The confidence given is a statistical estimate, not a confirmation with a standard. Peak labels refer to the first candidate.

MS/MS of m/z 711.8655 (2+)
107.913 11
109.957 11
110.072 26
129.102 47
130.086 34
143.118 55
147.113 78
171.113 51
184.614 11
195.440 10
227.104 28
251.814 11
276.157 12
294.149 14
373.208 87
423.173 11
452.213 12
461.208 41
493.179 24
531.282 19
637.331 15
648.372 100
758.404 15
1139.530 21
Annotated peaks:
110.072  Imm-H
129.102  y1-H2O
130.086  y1-NH3
143.118  a2
147.113  y1
171.113  b2
227.104  int. PE
276.157  y2
373.208  y3
531.282  y5
758.404  y8
1139.530  y11
Possible identities:
  AVLDEHGAVSAPEK, confident, 99%
Explained intensity: 64%
Bond coverage: 7 of 13
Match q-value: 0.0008
Species: Bacillus subtilis

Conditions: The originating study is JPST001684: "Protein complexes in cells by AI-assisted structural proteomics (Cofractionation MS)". Material from Bacillus subtilis subsp. subtilis str. 168 was analysed. The sample: strain: 168. Peptides were generated by digestion with trypsin. The mass spectrometer was Q Exactive.